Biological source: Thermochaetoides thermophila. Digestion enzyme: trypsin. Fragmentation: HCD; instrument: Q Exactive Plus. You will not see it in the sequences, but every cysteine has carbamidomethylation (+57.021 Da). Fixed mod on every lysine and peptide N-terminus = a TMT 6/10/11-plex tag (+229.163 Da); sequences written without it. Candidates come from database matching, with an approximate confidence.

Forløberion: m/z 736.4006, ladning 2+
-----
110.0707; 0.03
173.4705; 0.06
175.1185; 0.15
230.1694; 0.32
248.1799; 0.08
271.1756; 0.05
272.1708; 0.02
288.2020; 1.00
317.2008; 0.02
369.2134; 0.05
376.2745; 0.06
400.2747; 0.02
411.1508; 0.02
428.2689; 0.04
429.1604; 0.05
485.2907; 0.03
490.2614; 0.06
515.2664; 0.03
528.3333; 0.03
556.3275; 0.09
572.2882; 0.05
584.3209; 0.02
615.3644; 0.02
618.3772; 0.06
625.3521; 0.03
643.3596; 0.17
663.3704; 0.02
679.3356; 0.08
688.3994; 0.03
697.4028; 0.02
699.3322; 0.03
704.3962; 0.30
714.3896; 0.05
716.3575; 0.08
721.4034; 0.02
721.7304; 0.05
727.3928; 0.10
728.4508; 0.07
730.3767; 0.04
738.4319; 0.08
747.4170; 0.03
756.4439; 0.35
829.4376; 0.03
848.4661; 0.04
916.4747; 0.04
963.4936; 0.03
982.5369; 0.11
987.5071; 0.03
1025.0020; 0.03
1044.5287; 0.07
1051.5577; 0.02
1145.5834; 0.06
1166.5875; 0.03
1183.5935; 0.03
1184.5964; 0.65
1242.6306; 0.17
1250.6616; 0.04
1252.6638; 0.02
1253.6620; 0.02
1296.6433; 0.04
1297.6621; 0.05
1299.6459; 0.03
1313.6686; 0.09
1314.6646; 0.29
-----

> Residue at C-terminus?
Residue: arginine (R).

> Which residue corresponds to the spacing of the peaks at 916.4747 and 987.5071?
Measured gap 71.0324 versus residue mass 71.0371: a match to alanine (A).

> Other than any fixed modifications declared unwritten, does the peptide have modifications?
No.

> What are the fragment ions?
  175.1185 y1
  288.2020 y2
  490.2614 y4
  716.3575 y6
  829.4376 y7
  916.4747 y8
  987.5071 y9
  1044.5287 y10
  1145.5834 y11
  428.2689 b2
  485.2907 b3
  556.3275 b4
  643.3596 b5
  756.4439 b6
  982.5369 b8
  1184.5964 b10
  271.1756 y2-NH3
  699.3322 y6-NH3
  625.3521 b5-H2O
  738.4319 b6-H2O
  1051.5577 b9-H2O
  1166.5875 b10-H2O
  400.2747 a2
  528.3333 a4
  615.3644 a5
  728.4508 a6
  727.3928 precursor-H2O++
  369.2134 internal ASLP
  429.1604 internal PESD
  230.1694 intact tag

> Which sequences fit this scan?
PTGASLPESDIR
Confidence in the match: confident